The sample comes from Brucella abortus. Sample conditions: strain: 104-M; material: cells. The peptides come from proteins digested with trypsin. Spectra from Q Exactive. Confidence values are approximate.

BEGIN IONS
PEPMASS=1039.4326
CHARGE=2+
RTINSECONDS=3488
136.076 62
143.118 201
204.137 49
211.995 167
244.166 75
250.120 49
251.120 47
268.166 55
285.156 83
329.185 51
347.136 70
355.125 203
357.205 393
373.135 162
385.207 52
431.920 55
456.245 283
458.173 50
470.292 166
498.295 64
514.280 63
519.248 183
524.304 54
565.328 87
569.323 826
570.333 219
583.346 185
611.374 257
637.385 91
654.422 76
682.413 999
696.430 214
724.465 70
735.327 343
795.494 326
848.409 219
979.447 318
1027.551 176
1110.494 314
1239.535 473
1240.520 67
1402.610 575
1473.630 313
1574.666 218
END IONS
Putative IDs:
1) EENMTAYEMMLSESQER | high, 99%
Formula: C83H132N22O34S3
Monoisotopic mass: 2076.8438 Da
Error: +3.3 ppm
Bonds covered: 10 of 16
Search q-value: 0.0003
Protein match: Phosphoribosylformylglycinamidine synthase subunit PurL (purL, Q57DR8)
Position in protein: 301-317
Protein's organism: Brucella abortus
Order not fixed by the main ion series: E1-N3, S12-E13, S14-R17
Ion assignments: 136.076 immonium Y, 347.136 internal-NMT, 355.125 b3-H2O, 373.135 b3, 519.248 y4, 735.327 y6, 848.409 y7, 979.447 y8, 1110.494 y9, 1239.535 y10, 1402.610 y11, 1473.630 y12, 1574.666 y13